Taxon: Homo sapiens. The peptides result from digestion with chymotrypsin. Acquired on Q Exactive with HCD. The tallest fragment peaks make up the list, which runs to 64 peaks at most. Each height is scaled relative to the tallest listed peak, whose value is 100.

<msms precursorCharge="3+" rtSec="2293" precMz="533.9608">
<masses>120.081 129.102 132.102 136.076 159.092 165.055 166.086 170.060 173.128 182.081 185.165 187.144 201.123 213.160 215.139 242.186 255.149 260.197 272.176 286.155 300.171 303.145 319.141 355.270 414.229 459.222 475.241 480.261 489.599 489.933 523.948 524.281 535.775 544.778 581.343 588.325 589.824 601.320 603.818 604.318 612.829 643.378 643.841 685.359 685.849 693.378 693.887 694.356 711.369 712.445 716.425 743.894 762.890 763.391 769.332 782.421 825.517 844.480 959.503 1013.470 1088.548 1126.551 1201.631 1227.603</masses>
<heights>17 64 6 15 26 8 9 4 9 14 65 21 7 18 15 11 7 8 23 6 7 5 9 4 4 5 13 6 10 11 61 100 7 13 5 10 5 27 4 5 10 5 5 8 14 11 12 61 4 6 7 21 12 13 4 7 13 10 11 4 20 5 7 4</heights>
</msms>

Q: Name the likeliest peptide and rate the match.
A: IVWLEDQKIRHY (almost certain)

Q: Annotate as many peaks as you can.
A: a2 = 185.165, y10²⁺ = 694.356, y9²⁺ = 601.320, immonium W = 159.092, int. WL-CO = 272.176, y11²⁺ = 743.894, y8 = 1088.548, b2 = 213.160, immonium Y = 136.076, y1 = 182.081, y10-NH3²⁺ = 685.849, y8²⁺ = 544.778, y3 = 475.241, int. KI = 242.186, y7 = 959.503, y4 = 588.325, y6 = 844.480, y2 = 319.141, y10-H2O²⁺ = 685.359, y9 = 1201.631, y5 = 716.425, int. WL = 300.171, y8-H2O²⁺ = 535.775, y7²⁺ = 480.261, y4-NH3²⁺ = 286.155, y6-NH3²⁺ = 414.229

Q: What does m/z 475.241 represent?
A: The signal at m/z 475.241 is annotated y3: the last 3 residues (RHY), charge 1+.